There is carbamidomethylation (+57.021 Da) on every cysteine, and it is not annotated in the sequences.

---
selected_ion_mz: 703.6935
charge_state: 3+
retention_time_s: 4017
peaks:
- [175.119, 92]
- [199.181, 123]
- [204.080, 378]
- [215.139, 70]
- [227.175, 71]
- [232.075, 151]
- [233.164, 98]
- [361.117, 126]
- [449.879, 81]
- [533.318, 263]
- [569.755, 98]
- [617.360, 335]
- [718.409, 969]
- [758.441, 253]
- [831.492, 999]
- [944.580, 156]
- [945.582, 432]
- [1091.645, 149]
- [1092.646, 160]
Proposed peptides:
  CAEGK(+114.04)QTEFIITSEILR | 0.99
Mods: a diglycine remnant of ubiquitin on K5; Monoisotopic mass: 2108.0572 Da; Precursor error: +0.7 ppm; Backbone bonds with an ion: 8 of 16; Stretches of unproven order: C1-A2, G4-E8, S13-L16
Fragment ions:
* 175.119 = y1
* 199.181 = internal-II-CO
* 204.080 = a2
* 215.139 = internal-IT
* 227.175 = internal-II
* 232.075 = b2
* 361.117 = b3
* 617.360 = y5
* 718.409 = y6
* 831.492 = y7
* 944.580 = y8
* 1091.645 = y9
* 1092.646 = y9+i

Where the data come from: The sample was obtained from Mus musculus. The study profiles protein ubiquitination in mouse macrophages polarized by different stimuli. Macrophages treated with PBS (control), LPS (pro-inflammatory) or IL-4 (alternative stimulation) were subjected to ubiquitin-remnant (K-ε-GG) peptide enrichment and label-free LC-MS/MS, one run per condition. Sample details: material: macrophages; treatment: vehicle (PBS); extract: K-ε-GG ubiquitin remnant peptide enrichment. Proteins were cut into peptides with trypsin. Tandem mass spectra were obtained on Q Exactive by means of HCD fragmentation.